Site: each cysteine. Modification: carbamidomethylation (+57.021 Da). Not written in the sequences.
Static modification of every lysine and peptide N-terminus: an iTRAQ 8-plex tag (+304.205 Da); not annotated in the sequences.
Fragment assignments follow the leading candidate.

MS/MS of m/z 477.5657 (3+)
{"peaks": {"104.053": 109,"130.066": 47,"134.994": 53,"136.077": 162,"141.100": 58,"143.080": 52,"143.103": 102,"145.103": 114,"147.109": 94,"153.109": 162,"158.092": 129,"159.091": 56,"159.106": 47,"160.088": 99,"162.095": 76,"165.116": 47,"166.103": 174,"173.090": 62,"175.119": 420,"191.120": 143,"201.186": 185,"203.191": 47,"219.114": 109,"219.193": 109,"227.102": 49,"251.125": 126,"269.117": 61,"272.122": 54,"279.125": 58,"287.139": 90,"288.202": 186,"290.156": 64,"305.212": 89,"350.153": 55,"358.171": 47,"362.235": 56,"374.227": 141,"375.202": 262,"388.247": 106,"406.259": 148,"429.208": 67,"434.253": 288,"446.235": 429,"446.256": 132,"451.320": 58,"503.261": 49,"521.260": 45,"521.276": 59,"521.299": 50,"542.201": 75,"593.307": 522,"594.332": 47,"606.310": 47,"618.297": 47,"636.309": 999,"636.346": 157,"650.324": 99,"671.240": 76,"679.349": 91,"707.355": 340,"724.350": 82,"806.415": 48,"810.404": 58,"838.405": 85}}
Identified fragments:
175.119,y1
375.202,y3
446.235,y4
593.307,y5
724.350,y6
434.253,b1
521.299,b2
636.309,b3
707.355,b4
838.405,b5
158.092,y1-NH3
287.139,y2-NH3
358.171,y3-NH3
429.208,y4-NH3
618.297,b3-H2O
406.259,a1
810.404,a5
191.120,internal FA-CO
219.114,internal FA
350.153,internal AMF
104.053,imm M
305.212,intact tag
Candidate: ESDAMFAAER
P(correct): 99%
Modifications: only the fixed ones | Elemental formula: C53[13C]7H95N16[15N]O21S | Calculated monoisotopic mass: 1429.6814 Da | Backbone bonds with an ion: 8 of 9 | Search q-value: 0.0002 | Taxon: Felis catus

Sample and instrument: organism=Felis catus. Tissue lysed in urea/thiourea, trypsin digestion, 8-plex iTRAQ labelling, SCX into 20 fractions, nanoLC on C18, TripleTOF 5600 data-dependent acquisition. The digest was prepared with trypsin. Run on TripleTOF 5600.